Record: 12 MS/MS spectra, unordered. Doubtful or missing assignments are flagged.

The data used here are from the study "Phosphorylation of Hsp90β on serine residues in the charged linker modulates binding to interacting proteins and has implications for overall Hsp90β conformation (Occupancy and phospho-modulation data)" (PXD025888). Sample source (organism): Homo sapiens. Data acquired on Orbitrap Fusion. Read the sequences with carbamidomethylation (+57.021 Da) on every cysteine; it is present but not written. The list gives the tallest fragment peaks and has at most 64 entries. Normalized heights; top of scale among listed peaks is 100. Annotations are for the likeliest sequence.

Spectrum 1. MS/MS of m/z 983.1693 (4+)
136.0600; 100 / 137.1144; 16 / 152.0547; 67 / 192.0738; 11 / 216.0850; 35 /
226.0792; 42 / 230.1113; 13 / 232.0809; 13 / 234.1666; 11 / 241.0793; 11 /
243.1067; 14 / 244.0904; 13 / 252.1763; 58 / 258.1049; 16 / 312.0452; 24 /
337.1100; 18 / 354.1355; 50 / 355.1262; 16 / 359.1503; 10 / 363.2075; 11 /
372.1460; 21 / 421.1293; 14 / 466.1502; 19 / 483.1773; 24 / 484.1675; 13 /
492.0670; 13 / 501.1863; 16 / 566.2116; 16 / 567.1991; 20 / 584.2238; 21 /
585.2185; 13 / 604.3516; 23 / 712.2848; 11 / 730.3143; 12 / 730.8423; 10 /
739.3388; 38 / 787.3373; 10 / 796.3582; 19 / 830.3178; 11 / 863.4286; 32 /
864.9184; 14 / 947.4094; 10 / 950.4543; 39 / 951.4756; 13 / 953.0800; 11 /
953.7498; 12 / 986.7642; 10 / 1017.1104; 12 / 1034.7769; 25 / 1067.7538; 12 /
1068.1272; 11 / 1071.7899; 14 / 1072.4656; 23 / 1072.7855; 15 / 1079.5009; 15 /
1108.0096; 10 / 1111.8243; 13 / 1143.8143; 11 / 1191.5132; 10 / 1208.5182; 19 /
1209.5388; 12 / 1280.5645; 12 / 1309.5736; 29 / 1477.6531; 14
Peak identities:
m/z 252.1763: y2
m/z 604.3516: y5
m/z 863.4286: y8
m/z 950.4543: y9
m/z 1079.5009: y10
m/z 1208.5182: y11
m/z 1309.5736: y12
m/z 1477.6531: y14
m/z 739.3388: y14^2
m/z 796.3582: y15^2
m/z 1072.4656: y19^2
m/z 1108.0096: y20^2
m/z 1280.5645: y23^2
m/z 1143.8143: y31^3
m/z 244.0904: b2
m/z 372.1460: b3
m/z 501.1863: b4
m/z 137.1144: y1-18
m/z 234.1666: y2-18
m/z 363.2075: y3-18
m/z 1191.5132: y11-17
m/z 730.8423: y14-17^2
m/z 226.0792: b2-18
m/z 354.1355: b3-18
m/z 355.1262: b3-17
m/z 483.1773: b4-18
m/z 484.1675: b4-17
m/z 584.2238: b5-18
m/z 585.2185: b5-17
m/z 712.2848: b6-18
m/z 230.1113: int TQ
m/z 243.1067: int NQ
m/z 258.1049: int QE
m/z 359.1503: int QET
m/z 1209.5388: y11 iso1
Sequence: ENQETQGS(+79.97)TLSDSEEACQQK(+8.01)NPATEESGSDSK(+8.01)EPK(+8.01)
How sure: 0.35
Could also be: ENQETQGSTLS(+79.97)DSEEACQQK(+8.01)NPATEESGSDSK(+8.01)EPK(+8.01) (prob. 0.35); ENQETQGST(+79.97)LSDSEEACQQK(+8.01)NPATEESGSDSK(+8.01)EPK(+8.01) (prob. 0.20); ENQETQGSTLSDS(+79.97)EEACQQK(+8.01)NPATEESGSDSK(+8.01)EPK(+8.01) (prob. 0.10)
The fragments leave the site open.
Organism: Homo sapiens | Precursor neutral mass: 3928.648 Da

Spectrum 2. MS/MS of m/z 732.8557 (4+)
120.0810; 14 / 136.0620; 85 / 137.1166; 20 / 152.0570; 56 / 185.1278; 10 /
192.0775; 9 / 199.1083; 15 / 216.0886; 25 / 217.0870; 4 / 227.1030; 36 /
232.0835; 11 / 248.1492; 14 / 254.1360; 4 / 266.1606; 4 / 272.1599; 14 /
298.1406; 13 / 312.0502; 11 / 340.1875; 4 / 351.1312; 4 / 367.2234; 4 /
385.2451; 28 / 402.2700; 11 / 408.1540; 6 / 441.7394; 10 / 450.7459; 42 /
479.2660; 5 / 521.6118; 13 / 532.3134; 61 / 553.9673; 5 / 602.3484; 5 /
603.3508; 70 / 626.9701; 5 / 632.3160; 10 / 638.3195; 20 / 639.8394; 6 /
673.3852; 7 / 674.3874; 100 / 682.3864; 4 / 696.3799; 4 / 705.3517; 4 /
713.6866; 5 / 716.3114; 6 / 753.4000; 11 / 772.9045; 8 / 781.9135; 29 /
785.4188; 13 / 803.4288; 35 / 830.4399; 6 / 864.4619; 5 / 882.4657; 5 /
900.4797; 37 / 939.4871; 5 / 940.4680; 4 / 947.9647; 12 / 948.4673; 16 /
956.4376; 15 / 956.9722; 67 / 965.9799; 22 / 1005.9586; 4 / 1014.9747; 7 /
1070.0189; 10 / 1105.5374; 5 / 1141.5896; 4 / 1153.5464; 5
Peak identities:
m/z 185.1278: y1
m/z 272.1599: y2
m/z 385.2451: y3
m/z 532.3134: y4
m/z 603.3508: y5
m/z 674.3874: y6
m/z 803.4288: y7
m/z 900.4797: y8
m/z 450.7459: y8^2
m/z 266.1606: b2
m/z 402.2700: b3
m/z 479.2660: b8^2
m/z 639.8394: b11^2
m/z 696.3799: b12^2
m/z 753.4000: b13^2
m/z 781.9135: b14^2
m/z 521.6118: b14^3
m/z 830.4399: b15^2
m/z 553.9673: b15^3
m/z 1014.9747: b18^2
m/z 785.4188: y7-18
m/z 882.4657: y8-18
m/z 441.7394: y8-18^2
m/z 248.1492: b2-18
m/z 772.9045: b14-18^2
m/z 965.9799: b18-98^2
m/z 1005.9586: b18-18^2
m/z 199.1083: int PE-28
m/z 217.0870: int SE
m/z 227.1030: int PE
m/z 298.1406: int PEA
m/z 340.1875: int PEL
m/z 120.0810: immonium F
Sequence: K(+8.01)EK(+8.01)PELSEPSHLNGPS(+79.97)SDPEAAFLSR(+10.01)
How sure: 0.70
Could also be: K(+8.01)EK(+8.01)PELSEPSHLNGPSS(+79.97)DPEAAFLSR(+10.01) (prob. 0.30)
The fragments leave the site open.
Organism: Homo sapiens | Precursor neutral mass: 2927.394 Da

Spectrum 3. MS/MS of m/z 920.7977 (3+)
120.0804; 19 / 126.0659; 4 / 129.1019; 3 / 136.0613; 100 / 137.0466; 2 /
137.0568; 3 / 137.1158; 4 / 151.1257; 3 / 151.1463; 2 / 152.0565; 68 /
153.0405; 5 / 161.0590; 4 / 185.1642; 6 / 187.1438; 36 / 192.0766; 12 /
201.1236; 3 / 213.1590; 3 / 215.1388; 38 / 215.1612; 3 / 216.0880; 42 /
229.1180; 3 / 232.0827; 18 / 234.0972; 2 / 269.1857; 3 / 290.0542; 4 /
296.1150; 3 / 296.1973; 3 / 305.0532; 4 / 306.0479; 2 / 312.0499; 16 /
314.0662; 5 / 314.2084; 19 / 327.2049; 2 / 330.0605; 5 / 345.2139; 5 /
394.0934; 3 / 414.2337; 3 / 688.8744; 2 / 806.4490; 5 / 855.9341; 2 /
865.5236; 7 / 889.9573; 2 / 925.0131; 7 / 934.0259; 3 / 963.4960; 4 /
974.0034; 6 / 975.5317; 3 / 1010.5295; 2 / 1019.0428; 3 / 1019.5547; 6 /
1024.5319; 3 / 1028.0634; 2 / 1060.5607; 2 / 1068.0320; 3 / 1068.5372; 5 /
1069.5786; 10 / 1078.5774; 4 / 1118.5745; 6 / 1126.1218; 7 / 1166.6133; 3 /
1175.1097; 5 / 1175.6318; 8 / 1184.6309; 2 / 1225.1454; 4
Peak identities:
m/z 345.2139: y3
m/z 963.4960: y8
m/z 215.1388: b2
m/z 314.2084: b3
m/z 1068.5372: b19^2
m/z 129.1019: y1-18
m/z 327.2049: y3-18
m/z 414.2337: y4-98
m/z 865.5236: y8-98
m/z 806.4490: y14-98^2
m/z 889.9573: y15-98^2
m/z 974.0034: y17-98^2
m/z 1024.5319: y18-98^2
m/z 1068.0320: y19-98^2
m/z 1118.5745: y20-98^2
m/z 1175.1097: y21-98^2
m/z 296.1973: b3-18
m/z 1019.5547: b19-98^2
m/z 187.1438: a2
Sequence: TLVITSTPAS(+79.97)PNRELHPQLLS(+79.97)PTK
How sure: 0.95
Modified residues: phosphorylation on S10 and phosphorylation on S21 | Theoretical neutral mass: 2759.3660 Da | Organism: Homo sapiens | Precursor neutral mass: 2759.371 Da | Order taken from the database: T1-L2, I4-H16, P17-L19, L20-S21, P22-K24

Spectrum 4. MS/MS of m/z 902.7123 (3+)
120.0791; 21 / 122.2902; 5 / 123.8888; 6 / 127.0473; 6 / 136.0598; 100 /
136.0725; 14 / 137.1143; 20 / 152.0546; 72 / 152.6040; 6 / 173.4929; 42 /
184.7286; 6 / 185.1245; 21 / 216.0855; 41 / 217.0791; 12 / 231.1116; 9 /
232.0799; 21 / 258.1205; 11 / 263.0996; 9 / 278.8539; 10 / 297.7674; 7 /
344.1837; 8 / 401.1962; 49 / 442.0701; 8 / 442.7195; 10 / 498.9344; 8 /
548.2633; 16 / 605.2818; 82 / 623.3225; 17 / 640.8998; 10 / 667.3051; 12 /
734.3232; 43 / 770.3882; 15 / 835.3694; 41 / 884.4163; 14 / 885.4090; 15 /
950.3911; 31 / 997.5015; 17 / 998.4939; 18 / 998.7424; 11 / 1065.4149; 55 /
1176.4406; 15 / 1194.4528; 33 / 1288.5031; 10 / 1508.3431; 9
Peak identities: none
Sequence: no confident match
Precursor neutral mass: 2705.115 Da

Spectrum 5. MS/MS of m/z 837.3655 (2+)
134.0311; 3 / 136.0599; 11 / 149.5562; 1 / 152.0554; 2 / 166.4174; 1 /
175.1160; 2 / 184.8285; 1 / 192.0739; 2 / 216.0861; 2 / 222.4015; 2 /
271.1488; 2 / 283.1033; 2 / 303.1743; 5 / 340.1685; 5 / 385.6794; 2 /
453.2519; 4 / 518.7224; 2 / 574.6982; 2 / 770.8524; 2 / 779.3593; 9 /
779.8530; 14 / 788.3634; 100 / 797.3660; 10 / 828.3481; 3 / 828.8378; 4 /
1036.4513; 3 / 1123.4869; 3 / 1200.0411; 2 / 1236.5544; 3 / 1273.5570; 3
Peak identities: none
Sequence: no reliable match
Precursor neutral mass: 1672.716 Da

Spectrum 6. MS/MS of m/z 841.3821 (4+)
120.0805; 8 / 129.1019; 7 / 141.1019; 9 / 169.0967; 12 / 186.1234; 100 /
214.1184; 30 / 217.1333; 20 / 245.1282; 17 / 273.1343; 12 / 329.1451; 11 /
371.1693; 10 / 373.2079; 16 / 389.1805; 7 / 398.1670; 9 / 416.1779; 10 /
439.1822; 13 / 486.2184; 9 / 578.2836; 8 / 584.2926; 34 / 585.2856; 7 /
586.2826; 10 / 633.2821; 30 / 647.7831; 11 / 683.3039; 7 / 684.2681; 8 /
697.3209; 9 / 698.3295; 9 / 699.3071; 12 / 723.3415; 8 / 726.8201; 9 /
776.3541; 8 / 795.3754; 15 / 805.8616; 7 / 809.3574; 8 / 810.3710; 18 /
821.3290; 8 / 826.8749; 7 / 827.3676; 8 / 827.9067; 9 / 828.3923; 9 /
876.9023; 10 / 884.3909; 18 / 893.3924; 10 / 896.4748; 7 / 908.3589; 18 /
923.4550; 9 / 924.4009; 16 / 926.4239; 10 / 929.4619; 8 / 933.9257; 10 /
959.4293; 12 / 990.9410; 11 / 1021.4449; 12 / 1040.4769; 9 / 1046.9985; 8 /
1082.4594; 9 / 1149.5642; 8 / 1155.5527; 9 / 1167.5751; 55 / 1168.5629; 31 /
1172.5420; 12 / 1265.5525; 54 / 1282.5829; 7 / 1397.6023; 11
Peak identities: none
Sequence: no reliable match
Precursor neutral mass: 3361.499 Da

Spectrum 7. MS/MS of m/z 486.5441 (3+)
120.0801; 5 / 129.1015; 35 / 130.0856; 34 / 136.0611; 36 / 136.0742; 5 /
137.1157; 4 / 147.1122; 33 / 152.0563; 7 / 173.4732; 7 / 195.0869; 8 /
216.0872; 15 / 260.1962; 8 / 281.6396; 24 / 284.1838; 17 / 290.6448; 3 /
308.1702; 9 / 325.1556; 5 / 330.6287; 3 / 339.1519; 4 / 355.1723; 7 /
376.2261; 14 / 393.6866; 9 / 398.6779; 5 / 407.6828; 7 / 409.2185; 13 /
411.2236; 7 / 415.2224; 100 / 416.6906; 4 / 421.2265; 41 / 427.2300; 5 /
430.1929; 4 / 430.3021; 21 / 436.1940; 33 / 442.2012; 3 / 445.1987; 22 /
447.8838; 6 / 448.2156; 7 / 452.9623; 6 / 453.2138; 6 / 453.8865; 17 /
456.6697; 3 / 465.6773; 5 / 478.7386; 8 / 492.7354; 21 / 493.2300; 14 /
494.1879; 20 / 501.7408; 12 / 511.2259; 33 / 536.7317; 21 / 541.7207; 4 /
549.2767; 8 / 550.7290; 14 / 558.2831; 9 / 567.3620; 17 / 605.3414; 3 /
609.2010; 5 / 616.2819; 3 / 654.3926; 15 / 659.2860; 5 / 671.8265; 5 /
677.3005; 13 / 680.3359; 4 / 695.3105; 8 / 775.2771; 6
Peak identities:
m/z 147.1122: y1
m/z 260.1962: y2
m/z 430.3021: y4
m/z 567.3620: y5
m/z 284.1838: y5^2
m/z 654.3926: y6
m/z 376.2261: y7^2
m/z 129.1015: y1-18
m/z 130.0856: y1-17
m/z 355.1723: b3-98
m/z 442.2012: b4-98
m/z 609.2010: b5-98
m/z 465.6773: b8-98^2
m/z 494.1879: b9-98^2
m/z 550.7290: b10-98^2
m/z 453.8865: precursor-98^3
m/z 308.1702: int HGL
m/z 605.3414: int PSHGLL
Sequence: S(+79.97)RESS(+79.97)PSHGLLK
How sure: 0.80
Could also be: SRES(+79.97)S(+79.97)PSHGLLK (prob. 0.10); S(+79.97)RES(+79.97)SPSHGLLK (prob. 0.05)
The fragments leave the site open.
Organism: Homo sapiens | Precursor neutral mass: 1456.610 Da

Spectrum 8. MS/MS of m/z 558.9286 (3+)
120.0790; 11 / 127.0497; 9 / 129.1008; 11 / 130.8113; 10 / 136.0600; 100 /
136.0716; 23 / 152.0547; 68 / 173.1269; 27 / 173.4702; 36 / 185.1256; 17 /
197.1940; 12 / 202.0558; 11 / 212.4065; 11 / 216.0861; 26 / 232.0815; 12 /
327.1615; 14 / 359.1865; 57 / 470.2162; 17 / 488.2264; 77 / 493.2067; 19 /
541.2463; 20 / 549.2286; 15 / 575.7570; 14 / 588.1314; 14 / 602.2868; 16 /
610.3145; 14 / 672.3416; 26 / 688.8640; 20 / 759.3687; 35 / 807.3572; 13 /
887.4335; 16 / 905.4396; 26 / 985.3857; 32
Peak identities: none
Sequence: unidentified
Precursor neutral mass: 1673.764 Da

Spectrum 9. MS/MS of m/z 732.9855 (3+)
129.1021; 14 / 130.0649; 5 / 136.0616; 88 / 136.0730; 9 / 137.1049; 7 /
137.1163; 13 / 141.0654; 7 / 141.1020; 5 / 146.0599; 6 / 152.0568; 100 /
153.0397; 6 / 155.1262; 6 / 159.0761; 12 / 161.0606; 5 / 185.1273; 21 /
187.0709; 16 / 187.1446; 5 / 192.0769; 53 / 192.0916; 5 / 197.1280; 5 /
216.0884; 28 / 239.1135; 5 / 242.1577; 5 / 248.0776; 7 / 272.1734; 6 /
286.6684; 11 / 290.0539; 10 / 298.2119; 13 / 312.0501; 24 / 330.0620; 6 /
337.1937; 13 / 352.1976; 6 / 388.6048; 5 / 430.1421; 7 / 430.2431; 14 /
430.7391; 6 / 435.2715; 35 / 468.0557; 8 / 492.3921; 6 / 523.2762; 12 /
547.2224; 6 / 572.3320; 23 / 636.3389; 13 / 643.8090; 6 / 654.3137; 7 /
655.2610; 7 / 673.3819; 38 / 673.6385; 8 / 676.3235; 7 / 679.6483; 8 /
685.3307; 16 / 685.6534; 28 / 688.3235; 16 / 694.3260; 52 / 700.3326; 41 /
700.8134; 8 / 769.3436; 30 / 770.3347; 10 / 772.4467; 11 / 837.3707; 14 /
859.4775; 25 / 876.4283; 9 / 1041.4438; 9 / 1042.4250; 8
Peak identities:
m/z 185.1273: y1
m/z 298.2119: y2
m/z 435.2715: y3
m/z 572.3320: y4
m/z 286.6684: y4^2
m/z 673.3819: y5
m/z 337.1937: y5^2
m/z 772.4467: y6
m/z 859.4775: y7
m/z 430.2431: y7^2
m/z 523.2762: y9^2
m/z 654.3137: b5
m/z 769.3436: b6
m/z 700.3326: precursor-98^3
m/z 430.7391: y7^2 iso1
m/z 770.3347: b6 iso1
Sequence: R(+10.01)EEQTDTS(+79.97)DGESVTHHIR(+10.01)
How sure: 0.55
Could also be: R(+10.01)EEQTDT(+79.97)SDGESVTHHIR(+10.01) (prob. 0.40)
The fragments leave the site open.
Organism: Homo sapiens | Precursor neutral mass: 2195.935 Da

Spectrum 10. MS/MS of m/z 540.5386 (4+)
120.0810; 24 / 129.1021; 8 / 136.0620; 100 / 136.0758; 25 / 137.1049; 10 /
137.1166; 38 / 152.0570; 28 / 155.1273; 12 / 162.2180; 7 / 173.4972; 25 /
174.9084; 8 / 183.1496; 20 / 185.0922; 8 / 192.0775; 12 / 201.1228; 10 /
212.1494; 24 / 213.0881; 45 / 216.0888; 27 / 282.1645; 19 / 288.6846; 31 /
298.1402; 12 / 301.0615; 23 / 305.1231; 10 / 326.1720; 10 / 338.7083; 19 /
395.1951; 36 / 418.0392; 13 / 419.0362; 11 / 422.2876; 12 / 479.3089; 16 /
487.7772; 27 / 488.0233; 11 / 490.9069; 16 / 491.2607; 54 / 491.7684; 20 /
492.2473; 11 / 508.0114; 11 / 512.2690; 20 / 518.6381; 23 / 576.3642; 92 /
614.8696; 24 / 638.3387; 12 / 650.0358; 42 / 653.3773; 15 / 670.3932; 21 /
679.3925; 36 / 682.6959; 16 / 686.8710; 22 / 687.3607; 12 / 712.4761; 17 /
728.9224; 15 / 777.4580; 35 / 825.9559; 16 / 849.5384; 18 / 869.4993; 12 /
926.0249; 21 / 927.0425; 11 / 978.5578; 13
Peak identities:
m/z 155.1273: y1
m/z 212.1494: y2
m/z 422.2876: y4
m/z 479.3089: y5
m/z 576.3642: y6
m/z 288.6846: y6^2
m/z 712.4761: y7
m/z 849.5384: y8
m/z 978.5578: y9
m/z 614.8696: y11^2
m/z 679.3925: y12^2
m/z 728.9224: y13^2
m/z 777.4580: y14^2
m/z 518.6381: y14^3
m/z 682.6959: y18^3
m/z 512.2690: y18^4
m/z 326.1720: b3
m/z 137.1166: y1-18
m/z 670.3932: y12-18^2
m/z 926.0249: y17-98^2
m/z 183.1496: a2
Sequence: LPDLS(+79.97)PVENK(+8.01)EHK(+8.01)PGPIGK(+8.01)
How sure: 0.99
Modified residues: phosphorylation on S5, a heavy SILAC label on K10, a heavy SILAC label on K13 and a heavy SILAC label on K19 | Theoretical neutral mass: 2158.1250 Da | Organism: Homo sapiens | Precursor neutral mass: 2158.125 Da | Order taken from the database: P2-D3, L4-S5, N9-K10, P16-I17

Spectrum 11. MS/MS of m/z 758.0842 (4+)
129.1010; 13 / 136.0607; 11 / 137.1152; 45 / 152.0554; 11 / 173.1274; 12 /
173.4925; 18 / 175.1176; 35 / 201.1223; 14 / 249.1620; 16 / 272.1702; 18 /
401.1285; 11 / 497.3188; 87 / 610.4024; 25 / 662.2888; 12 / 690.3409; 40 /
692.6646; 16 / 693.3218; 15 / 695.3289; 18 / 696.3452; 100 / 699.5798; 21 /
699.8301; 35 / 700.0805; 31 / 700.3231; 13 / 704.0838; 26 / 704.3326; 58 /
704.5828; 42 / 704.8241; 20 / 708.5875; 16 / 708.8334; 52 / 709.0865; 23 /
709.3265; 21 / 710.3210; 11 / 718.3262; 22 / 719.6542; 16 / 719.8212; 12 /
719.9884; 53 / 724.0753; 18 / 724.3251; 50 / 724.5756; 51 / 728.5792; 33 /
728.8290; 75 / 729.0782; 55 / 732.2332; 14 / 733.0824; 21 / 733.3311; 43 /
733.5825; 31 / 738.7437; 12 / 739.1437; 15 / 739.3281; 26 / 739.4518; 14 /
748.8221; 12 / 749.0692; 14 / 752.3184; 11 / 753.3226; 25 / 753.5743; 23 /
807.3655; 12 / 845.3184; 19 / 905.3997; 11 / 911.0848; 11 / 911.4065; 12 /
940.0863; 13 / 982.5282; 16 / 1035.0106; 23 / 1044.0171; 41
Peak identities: none
Sequence: none found
Precursor neutral mass: 3028.308 Da

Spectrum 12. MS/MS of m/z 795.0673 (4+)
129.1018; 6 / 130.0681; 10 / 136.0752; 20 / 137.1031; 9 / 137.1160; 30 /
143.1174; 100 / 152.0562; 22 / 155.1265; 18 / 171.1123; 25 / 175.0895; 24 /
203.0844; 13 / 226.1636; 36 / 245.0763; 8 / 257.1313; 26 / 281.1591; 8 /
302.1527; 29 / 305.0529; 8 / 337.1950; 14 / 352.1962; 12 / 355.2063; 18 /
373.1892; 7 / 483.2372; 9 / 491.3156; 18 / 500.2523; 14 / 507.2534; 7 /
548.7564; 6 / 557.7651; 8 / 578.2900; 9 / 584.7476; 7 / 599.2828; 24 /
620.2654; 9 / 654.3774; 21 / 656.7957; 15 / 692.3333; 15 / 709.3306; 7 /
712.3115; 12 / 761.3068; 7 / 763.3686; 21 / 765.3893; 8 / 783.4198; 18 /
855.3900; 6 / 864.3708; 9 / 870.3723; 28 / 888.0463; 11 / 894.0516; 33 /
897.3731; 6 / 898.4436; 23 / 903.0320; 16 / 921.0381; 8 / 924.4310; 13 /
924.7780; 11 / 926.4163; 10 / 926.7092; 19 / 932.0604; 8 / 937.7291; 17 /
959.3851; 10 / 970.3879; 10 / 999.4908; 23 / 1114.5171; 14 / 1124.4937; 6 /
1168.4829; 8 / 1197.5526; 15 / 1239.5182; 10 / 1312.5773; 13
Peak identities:
m/z 155.1265: y1
m/z 226.1636: y2
m/z 355.2063: y3
m/z 491.3156: y4
m/z 654.3774: y5
m/z 783.4198: y6
m/z 898.4436: y7
m/z 999.4908: y8
m/z 500.2523: y8^2
m/z 1114.5171: y9
m/z 557.7651: y9^2
m/z 171.1123: b2
m/z 302.1527: b3
m/z 373.1892: b4
m/z 137.1160: y1-18
m/z 337.1950: y3-18
m/z 548.7564: y9-18^2
m/z 1197.5526: y10-98
m/z 599.2828: y10-98^2
m/z 1312.5773: y11-98
m/z 656.7957: y11-98^2
m/z 761.3068: y12-18^2
m/z 143.1174: a2
m/z 175.0895: int MA-28
m/z 203.0844: int MA
m/z 245.0763: int ED
m/z 281.1591: int GGR(+10.01)
m/z 352.1962: int AGGR(+10.01)
m/z 136.0752: immonium Y
Sequence: GLMAGGR(+10.01)PEGQYS(+79.97)EDEDT(+79.97)DTDEYK(+8.01)EAK(+8.01)
How sure: 0.90
Could also be: GLMAGGR(+10.01)PEGQY(+79.97)SEDEDT(+79.97)DTDEYK(+8.01)EAK(+8.01) (prob. 0.05)
The fragments leave the site open.
Modified residues: a heavy SILAC label on R7, phosphorylation on S13, phosphorylation on T18, a heavy SILAC label on K24 and a heavy SILAC label on K27 | Theoretical neutral mass: 3176.2417 Da | Organism: Homo sapiens | Precursor neutral mass: 3176.240 Da | Order taken from the database: G1-L2, G5-T18